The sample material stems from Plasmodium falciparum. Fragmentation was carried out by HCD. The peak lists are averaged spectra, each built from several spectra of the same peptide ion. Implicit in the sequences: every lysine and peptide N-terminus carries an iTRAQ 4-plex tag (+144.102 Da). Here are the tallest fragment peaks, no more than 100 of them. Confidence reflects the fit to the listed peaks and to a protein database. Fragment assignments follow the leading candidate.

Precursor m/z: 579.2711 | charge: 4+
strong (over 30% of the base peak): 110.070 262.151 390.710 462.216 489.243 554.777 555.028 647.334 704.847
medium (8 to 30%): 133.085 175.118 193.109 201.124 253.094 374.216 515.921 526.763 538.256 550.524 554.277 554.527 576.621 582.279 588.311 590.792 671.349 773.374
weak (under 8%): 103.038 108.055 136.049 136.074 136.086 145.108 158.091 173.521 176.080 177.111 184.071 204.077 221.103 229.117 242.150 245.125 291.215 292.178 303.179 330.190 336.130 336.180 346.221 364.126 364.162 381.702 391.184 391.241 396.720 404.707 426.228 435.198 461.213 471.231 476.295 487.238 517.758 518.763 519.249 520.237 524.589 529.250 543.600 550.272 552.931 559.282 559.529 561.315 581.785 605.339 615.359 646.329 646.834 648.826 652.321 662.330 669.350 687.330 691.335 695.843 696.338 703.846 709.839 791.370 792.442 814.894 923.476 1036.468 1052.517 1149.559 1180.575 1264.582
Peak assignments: 175.118 (y1 +R), 262.151 (y2 +S), 520.237 (y4 +EE), 396.720 (y5++ +K), 923.476 (y6 +M), 1052.517 (y7 +E), 526.763 (y7++), 1180.575 (y8 +Q), 590.792 (y8++), 647.334 (y9++ +L), 704.847 (y10++ +D), 773.374 (y11++ +H), 515.921 (y11+++), 303.179 (b2 +GT), 374.216 (b3 +A), 489.243 (b4 +D), 588.311 (b5 +V), 158.091 (y1-NH3), 245.125 (y2-NH3), 517.758 (y7-H2O++), 581.785 (y8-H2O++), 582.279 (y8-NH3++), 695.843 (y10-H2O++), 696.338 (y10-NH3++), 814.894 (y12-H3PO4++), 471.231 (b4-H2O), 671.349 (b6-H3PO4), 404.707 (b7-H3PO4++), 462.216 (b8-H3PO4++), 518.763 (b9-H3PO4++), 346.221 (a3), 554.777 (prec-H3PO4++++), 201.124 (DL-CO internal), 229.117 (DL internal), 242.150 (LQ internal), 253.094 (HD internal), 662.330 (EMKE internal), 110.070 (imm(H)), 145.108 (whole tag), 555.028 (prec-H3PO4++++ isotope)
Peptide: GTADVT[Phospho]HDLQEMKEESR (0.99)
Modified residues: phosphorylation on T6
Chemical formula: C86[13C]6H153N26[15N]2O37PS
Theoretical neutral mass: 2313.0552 Da
Matched intensity: 70%